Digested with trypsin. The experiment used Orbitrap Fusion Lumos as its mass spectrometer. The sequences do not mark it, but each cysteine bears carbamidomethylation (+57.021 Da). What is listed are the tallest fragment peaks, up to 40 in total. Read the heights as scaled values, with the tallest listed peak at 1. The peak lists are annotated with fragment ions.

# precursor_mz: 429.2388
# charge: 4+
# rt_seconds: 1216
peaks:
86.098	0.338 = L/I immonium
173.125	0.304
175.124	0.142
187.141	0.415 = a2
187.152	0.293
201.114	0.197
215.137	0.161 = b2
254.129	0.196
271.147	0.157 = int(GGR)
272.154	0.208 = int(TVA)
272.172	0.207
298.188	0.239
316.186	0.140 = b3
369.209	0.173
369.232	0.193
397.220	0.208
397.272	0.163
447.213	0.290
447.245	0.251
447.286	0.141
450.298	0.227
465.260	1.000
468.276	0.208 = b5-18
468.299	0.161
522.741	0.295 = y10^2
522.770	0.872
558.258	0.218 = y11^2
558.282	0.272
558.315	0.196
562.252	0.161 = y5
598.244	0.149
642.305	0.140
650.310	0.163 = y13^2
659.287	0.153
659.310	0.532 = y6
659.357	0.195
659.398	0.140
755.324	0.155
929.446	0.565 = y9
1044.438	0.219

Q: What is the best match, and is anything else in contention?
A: TITVALADGGRPDNTGR, 99%

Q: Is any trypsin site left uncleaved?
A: None.

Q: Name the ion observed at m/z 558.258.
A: The identity of the m/z 558.258 peak is y11^2: the last 11 residues (ADGGRPDNTGR), charge 2+.